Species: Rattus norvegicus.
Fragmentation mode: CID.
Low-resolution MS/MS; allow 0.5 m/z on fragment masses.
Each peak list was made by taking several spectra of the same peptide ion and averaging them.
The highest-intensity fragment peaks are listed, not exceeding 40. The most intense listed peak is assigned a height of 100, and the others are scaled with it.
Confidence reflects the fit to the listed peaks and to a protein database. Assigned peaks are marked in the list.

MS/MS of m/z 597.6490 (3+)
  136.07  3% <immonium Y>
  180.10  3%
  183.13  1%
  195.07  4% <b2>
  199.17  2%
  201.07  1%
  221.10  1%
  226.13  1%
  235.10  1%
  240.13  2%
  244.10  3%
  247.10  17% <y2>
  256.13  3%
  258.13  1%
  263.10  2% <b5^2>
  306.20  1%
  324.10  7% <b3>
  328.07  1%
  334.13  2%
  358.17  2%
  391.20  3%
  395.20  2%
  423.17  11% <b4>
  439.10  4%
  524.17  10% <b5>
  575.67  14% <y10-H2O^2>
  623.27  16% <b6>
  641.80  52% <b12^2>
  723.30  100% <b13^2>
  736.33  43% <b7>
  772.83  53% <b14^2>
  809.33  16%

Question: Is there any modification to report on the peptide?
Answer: No modification to report.

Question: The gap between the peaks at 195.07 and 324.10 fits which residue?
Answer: The gap comes to 129.03. The residue that fits is glutamate (E), residue mass 129.04.

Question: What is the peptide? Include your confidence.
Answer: GHEVTVLKPSAYYVLD
Est. probability: 0.99
Lower-ranked matches: none close

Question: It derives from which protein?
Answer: UDP-glucuronosyltransferase 2B17 (Ugt2b17, P08542), residues 50 to 65; the same sequence is also encoded elsewhere (other genes: 1).